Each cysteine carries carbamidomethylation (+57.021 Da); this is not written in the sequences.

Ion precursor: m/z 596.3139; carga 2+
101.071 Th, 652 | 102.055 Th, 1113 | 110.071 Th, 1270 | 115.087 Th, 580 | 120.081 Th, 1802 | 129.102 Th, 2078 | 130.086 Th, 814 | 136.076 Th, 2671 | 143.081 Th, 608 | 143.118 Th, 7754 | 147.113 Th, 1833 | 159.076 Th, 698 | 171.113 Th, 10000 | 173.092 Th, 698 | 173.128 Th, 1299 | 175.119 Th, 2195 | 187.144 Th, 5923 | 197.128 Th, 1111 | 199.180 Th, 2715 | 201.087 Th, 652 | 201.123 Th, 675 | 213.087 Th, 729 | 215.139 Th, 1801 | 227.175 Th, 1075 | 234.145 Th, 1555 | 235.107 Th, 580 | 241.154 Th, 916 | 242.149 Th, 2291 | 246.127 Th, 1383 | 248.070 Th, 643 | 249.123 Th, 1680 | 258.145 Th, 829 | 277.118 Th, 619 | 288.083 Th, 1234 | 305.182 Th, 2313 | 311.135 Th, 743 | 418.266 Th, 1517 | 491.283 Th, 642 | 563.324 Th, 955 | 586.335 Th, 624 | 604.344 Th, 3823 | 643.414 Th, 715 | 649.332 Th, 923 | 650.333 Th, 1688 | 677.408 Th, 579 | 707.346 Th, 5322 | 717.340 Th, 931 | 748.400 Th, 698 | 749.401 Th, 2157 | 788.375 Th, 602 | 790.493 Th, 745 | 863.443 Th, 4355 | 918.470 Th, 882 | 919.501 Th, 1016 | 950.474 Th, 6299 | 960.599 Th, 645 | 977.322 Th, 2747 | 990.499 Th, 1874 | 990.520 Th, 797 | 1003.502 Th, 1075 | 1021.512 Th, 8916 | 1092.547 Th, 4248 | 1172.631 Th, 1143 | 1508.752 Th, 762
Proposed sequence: VAASCVWLASK
Confidence: 99%
PTMs: only the fixed ones; Elemental formula: C53H86N14O15S; Calculated monoisotopic mass: 1190.6118 Da; Error: +1.2 ppm; Bond coverage: 9 of 10
Marked peaks: 147.113 [y1]; 234.145 [y2]; 305.182 [y3]; 418.266 [y4]; 604.344 [y5]; 863.443 [y7]; 950.474 [y8]; 1021.512 [y9]; 1092.547 [y10]; 171.113 [b2]; 242.149 [b3]; 129.102 [y1-H2O]; 130.086 [y1-NH3]; 586.335 [y5-H2O]; 1003.502 [y9-H2O]; 143.118 [a2]; 115.087 [internal AA-CO]; 143.081 [internal AA]; 159.076 [internal AS]; 248.070 [internal SC]

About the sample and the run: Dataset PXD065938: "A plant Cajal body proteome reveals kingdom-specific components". The specimen is from Nicotiana benthamiana. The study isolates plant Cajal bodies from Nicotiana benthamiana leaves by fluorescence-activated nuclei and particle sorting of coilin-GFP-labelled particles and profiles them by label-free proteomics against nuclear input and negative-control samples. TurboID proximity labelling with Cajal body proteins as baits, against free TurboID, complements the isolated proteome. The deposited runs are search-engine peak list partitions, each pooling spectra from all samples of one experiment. The proteins had been digested by trypsin. Fragments with a clear isotope pattern were recalculated as singly charged ions.